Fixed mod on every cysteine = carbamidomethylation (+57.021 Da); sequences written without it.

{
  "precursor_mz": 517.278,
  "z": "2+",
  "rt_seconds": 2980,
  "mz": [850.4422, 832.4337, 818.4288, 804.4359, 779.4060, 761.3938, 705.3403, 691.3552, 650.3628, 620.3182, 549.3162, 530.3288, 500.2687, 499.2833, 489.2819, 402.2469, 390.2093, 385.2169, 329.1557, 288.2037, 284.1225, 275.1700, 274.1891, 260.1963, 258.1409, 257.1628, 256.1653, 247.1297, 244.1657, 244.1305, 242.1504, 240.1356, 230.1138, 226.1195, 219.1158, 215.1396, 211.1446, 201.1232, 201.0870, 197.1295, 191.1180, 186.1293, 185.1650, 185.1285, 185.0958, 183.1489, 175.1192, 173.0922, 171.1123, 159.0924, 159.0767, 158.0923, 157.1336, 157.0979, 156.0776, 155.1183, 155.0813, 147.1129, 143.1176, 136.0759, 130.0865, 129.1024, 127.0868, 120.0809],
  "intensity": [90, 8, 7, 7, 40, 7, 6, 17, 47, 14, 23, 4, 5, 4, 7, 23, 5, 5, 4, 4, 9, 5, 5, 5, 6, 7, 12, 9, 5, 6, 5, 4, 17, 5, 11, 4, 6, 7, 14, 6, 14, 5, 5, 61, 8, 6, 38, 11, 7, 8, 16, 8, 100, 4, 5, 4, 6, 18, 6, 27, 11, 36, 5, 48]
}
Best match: TGALAMVTGGR (high)
Formula: C42H76N14O14S
Calculated mass: 1032.5386 Da
Bond coverage: 7 of 10
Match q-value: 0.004
Neutral mass: 1032.541 Da
Peptide ends: one end was not made by the enzyme
Order not fixed by the main ion series: T1-G2, T8-G10
What each peak is: {"y1": 175.1192, "y7": 691.3552, "b3": 230.1138, "b2": 159.0767, "y6": 620.3182, "y1-NH3": 158.0923, "y5": 489.2819, "y8": 804.4359, "y4": 390.2093}

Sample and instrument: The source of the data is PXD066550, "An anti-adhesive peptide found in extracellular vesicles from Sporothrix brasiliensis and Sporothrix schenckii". Origin (species): Sporothrix sp. EVs lyophilized, bead-lysed in 8 M urea, reduced (DTT), alkylated (iodoacetamide), trypsin-digested, stage-tip desalted; nanoLC C18 90-min gradient on Orbitrap Exploris 480, DDA with HCD. Digested with trypsin. Acquisition: HCD on Orbitrap Exploris 480.